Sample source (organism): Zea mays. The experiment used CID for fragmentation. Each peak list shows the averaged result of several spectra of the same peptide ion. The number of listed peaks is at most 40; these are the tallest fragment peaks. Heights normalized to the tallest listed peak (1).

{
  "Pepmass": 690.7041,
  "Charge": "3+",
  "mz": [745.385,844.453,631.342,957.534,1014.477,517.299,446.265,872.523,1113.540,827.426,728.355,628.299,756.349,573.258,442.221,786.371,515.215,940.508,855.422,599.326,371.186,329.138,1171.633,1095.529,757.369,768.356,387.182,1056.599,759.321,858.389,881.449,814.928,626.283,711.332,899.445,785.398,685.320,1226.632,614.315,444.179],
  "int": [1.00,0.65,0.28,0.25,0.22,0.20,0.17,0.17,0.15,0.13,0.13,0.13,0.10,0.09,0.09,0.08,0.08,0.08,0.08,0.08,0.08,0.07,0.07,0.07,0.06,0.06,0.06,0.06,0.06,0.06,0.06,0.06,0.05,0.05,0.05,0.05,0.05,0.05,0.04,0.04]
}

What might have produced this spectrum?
{"AAIDAWGTLDVLVNNAGITR": "99%"}

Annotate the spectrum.
371.186 b4 | 387.182 int(GTLD) | 442.221 b5 | 446.265 y4 | 517.299 y5 | 614.315 y6-NH3 | 628.299 b6 | 631.342 y6 | 685.320 b7 | 728.355 y7-NH3 | 745.385 y7 | 768.356 b8-H2O | 786.371 b8 | 814.928 y15++ | 827.426 y8-NH3 | 844.453 y8 | 881.449 b9-H2O | 899.445 b9 | 940.508 y9-NH3 | 957.534 y9 | 1014.477 b10 | 1056.599 y10 | 1095.529 b11-H2O | 1113.540 b11 | 1171.633 y11 | 1226.632 b12

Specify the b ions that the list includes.
b4, b5, b6, b7, b8, b9, b10, b11 and b12.